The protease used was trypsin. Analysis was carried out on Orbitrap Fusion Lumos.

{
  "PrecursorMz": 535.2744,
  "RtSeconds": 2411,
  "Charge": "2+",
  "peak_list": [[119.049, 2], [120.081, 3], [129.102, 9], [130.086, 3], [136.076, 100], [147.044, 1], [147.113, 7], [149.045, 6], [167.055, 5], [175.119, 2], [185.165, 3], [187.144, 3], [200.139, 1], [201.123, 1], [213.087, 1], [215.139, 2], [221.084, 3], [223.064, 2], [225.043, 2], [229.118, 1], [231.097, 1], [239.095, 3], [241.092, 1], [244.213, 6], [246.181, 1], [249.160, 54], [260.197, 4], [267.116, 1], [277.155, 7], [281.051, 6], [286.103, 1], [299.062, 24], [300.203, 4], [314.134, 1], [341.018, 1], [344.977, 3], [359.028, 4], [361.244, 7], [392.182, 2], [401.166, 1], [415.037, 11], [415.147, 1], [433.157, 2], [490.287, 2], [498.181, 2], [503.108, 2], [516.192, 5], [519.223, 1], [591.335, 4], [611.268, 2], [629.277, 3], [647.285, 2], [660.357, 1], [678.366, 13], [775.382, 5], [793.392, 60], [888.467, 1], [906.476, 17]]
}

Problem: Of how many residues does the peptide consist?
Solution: Residue count: 9.

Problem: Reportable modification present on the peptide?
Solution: None.

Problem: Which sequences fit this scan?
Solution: YLDSTETLK
Certainty: firm

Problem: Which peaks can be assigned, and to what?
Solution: y1-18 129.102; y1-17 130.086; immonium Y 136.076; y1 147.113; internal TL-28 187.144; internal LD-28 201.123; internal TE-18 213.087; internal TL 215.139; internal LD 229.118; internal TE 231.097; a2 249.160; y2 260.197; b2 277.155; y3 361.244; b3 392.182; internal DSTE 433.157; y4 490.287; y5 591.335; y6-18 660.357; y6 678.366; y7-18 775.382; y7 793.392; y8-18 888.467; y8 906.476

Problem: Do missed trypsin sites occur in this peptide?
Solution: Zero missed sites.

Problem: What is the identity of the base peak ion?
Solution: Ion: immonium Y. m/z: 136.076. Corresponds to the immonium ion of tyrosine.

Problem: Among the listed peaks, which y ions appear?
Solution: y1, y2, y3, y4, y5, y6, y7 and y8.